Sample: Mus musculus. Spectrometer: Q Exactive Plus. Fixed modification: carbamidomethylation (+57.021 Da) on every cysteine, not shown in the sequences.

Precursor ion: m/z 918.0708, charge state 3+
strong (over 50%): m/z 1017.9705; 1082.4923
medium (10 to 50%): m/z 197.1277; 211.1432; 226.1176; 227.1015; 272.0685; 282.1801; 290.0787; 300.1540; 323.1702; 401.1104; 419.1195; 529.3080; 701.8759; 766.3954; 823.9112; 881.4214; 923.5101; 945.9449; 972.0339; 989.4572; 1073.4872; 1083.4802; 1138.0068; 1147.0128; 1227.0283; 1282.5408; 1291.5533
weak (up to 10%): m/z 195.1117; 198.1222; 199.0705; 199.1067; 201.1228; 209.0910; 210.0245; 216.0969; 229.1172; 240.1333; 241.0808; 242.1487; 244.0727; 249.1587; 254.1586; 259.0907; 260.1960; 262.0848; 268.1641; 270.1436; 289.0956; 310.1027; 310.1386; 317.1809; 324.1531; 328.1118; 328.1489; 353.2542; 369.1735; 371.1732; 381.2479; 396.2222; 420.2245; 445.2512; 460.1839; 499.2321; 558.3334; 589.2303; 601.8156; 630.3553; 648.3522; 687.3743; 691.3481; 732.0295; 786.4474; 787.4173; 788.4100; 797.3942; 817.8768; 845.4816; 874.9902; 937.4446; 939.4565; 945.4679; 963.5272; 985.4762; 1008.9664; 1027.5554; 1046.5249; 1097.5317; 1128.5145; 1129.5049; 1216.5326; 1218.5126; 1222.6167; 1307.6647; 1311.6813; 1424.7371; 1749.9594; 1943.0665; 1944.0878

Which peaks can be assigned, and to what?
445.2512 [y4], 558.3334 [y5 +L], 687.3743 [y6 +E], 786.4474 [y7 +V], 1046.5249 [y9 +EM], 601.8156 [y10++ +R], 701.8759 [y12++ +SL], 766.3954 [y13++ +E], 823.9112 [y14++ +D], 881.4214 [y15++ +D], 945.9449 [y16++ +E], 989.4572 [y17++ +S], 1017.9705 [y18++ +G], 1082.4923 [y19++ +E], 1147.0128 [y20++ +E], 1227.0283 [y21++ +C], 1291.5533 [y22++ +E], 300.1540 [b3 +AVE], 460.1839 [b4 +C], 589.2303 [b5 +E], 1008.9664 [y18-H2O++], 1073.4872 [y19-H2O++], 1138.0068 [y20-H2O++], 1218.5126 [y21-NH3++], 1282.5408 [y22-H2O++], 201.1228 [internal-SL], 229.1172 [internal-VE], 241.0808 [internal-EE-H2O], 259.0907 [internal-EE], 262.0848 [internal-EC-CO], 272.0685 [internal-EC-H2O], 290.0787 [internal-EC], 401.1104 [internal-ECE-H2O], 419.1195 [internal-ECE]

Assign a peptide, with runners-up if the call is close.
AVECEEGSEDDESLREMVELAAQR
Match confidence: secure, 99%

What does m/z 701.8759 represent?
Peak m/z 701.8759 -> y12++: the last 12 residues (SLREMVELAAQR), charge 2+.

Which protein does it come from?
Cleavage and polyadenylation specificity factor subunit 3 (Cpsf3, Q9QXK7), residues 652 to 675.